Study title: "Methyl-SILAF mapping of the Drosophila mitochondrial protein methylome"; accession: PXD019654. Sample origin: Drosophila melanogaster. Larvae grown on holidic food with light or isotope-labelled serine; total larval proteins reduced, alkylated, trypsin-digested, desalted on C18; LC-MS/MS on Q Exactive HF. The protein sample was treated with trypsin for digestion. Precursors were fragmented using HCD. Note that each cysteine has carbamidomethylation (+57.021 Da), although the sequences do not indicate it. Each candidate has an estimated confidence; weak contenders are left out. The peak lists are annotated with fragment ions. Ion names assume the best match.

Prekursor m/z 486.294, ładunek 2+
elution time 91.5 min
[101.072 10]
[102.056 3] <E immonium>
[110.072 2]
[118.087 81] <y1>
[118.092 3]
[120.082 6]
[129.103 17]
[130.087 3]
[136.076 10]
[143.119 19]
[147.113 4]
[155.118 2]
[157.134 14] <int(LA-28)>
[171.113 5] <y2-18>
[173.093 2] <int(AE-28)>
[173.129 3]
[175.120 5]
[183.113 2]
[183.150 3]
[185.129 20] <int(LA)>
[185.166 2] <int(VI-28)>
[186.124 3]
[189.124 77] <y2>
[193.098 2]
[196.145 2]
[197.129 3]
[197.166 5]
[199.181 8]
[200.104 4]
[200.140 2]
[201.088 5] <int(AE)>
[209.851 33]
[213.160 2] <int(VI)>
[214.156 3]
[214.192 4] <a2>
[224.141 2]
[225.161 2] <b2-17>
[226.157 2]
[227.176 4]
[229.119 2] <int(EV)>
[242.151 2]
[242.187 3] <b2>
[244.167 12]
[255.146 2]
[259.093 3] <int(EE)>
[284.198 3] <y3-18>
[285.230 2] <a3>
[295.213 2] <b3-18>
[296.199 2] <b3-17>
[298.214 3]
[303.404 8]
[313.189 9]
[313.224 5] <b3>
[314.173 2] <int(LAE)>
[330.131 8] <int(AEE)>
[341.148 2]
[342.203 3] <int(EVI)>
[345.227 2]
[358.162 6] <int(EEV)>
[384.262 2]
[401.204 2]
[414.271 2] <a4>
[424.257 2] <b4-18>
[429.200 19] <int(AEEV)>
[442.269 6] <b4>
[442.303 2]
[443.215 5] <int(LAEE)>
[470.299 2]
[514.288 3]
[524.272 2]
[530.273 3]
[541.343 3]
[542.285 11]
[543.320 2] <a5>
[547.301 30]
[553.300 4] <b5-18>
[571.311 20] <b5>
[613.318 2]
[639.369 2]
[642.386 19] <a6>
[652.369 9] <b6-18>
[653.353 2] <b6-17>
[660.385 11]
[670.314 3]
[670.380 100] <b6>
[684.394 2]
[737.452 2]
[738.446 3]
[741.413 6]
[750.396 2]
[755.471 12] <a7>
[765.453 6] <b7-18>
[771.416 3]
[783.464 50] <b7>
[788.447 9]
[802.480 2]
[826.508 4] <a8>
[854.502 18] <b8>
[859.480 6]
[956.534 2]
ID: KLAEEVIAV 0.99
Chemical formula: C44H78N10O14
Calculated mass: 970.5699 Da
Cleavages seen: 7 of 8
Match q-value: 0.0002
Observed mass: 970.573 Da
Specificity: one end was not made by the enzyme